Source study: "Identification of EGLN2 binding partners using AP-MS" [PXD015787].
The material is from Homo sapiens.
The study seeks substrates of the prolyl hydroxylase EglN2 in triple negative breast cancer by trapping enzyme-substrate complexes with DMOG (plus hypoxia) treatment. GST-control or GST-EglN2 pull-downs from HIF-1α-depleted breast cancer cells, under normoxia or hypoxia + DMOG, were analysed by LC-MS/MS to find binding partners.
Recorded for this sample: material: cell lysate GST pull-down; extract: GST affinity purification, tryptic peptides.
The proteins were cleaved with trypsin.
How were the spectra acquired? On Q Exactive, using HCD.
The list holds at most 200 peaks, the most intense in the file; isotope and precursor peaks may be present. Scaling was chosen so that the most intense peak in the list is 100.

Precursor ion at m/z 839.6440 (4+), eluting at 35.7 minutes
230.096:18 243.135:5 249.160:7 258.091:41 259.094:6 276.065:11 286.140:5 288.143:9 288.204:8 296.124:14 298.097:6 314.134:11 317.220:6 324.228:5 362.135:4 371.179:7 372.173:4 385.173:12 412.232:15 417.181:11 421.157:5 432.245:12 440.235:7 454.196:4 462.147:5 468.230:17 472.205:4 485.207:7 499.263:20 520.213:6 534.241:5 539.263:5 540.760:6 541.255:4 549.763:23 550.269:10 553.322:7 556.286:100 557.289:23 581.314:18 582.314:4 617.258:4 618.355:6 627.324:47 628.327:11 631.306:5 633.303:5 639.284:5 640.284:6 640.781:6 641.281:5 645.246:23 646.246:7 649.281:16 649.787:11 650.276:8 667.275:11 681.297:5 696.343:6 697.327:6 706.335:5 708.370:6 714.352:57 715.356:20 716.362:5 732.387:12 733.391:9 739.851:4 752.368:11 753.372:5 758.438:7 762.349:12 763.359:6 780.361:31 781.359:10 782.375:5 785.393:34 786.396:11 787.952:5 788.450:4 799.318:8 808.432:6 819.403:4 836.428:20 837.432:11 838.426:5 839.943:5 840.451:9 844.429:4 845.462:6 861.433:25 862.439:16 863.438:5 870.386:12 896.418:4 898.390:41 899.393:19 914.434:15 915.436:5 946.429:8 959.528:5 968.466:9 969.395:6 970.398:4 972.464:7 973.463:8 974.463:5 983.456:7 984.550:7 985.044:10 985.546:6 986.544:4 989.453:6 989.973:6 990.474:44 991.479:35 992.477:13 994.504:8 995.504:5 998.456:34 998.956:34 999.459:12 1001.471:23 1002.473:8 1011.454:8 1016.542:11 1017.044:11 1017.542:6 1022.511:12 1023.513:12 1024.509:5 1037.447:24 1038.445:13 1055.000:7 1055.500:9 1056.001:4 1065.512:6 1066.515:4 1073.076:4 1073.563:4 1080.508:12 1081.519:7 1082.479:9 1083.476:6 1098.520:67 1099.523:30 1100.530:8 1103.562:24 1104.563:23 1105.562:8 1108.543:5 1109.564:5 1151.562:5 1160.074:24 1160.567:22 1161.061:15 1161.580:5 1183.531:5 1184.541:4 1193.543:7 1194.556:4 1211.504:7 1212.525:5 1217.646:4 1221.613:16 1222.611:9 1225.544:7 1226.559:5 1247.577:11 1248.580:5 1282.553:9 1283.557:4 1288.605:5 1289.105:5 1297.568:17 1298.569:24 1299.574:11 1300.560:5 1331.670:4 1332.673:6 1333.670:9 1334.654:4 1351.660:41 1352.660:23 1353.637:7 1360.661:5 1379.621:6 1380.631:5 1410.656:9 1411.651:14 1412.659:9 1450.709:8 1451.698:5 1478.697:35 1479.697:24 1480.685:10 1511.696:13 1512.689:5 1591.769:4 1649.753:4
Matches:
#1 MGVESYLPC[+57.0215]PLLPSYHC[+57.0215]PGVPSEASAGSGT[-18.0106]PR (prob. 70%)
#2 MGVESYLPC[+57.0215]PLLPSYHC[+57.0215]PGVPSEASAGS[-18.0106]GTPR (prob. 15%)
#3 other (prob. 15%)
Organism: Homo sapiens
Peak labels (top candidate):
230.096  int. PC[+57.0215]-CO
258.091  int. PC[+57.0215]
259.094  int. PC[+57.0215] M+1
286.140  int. GVE
296.124  int. PSE-H2O
298.097  int. HC[+57.0215]
314.134  int. PSE
324.228  int. PLL
371.179  int. LPC[+57.0215]
385.173  int. PSEA
412.232  y4
417.181  b4
468.230  int. LPC[+57.0215]P
472.205  int. PSEAS
499.263  y5
534.241  int. YLPC[+57.0215]
539.263  y6-NH3
540.760  y12-H2O²⁺
541.255  y12-NH3²⁺
549.763  y12²⁺
550.269  y12²⁺ M+1
556.286  y6
557.289  y6 M+1
581.314  int. PC[+57.0215]PLL
582.314  int. PC[+57.0215]PLL M+1
627.324  y7
628.327  y7 M+1
639.284  a6
645.246  int. PSYHC[+57.0215]
646.246  int. PSYHC[+57.0215] M+1
667.275  b6
696.343  y8-H2O
697.327  y8-NH3
714.352  y8
715.356  y8 M+1
716.362  y8 M+2
752.368  a7
753.372  a7 M+1
762.349  b7-H2O
763.359  b7-H2O M+1
780.361  b7
781.359  b7 M+1
785.393  y9
786.396  y9 M+1
896.418  y10-H2O
914.434  y10
915.436  y10 M+1
983.456  y11-H2O
989.453  y20-H2O²⁺
998.456  y20²⁺
998.956  y20²⁺ M+1
999.459  y20²⁺ M+2
1001.471  y11
1002.473  y11 M+1
1037.447  b9
1038.445  b9 M+1
1055.000  y21²⁺
1055.500  y21²⁺ M+1
1056.001  y21²⁺ M+2
1080.508  y12-H2O
1081.519  y12-H2O M+1
1098.520  y12
1099.523  y12 M+1
1100.530  y12 M+2
1151.562  y23-NH3²⁺
1160.074  y23²⁺
1160.567  y23²⁺ M+1
1161.061  y23²⁺ M+2
1247.577  b11
1248.580  b11 M+1
1288.605  y25²⁺
1289.105  y25²⁺ M+1
1332.673  a12
1333.670  a12 M+1
1351.660  y15
1352.660  y15 M+1
1360.661  b12
1511.696  y16
1512.689  y16 M+1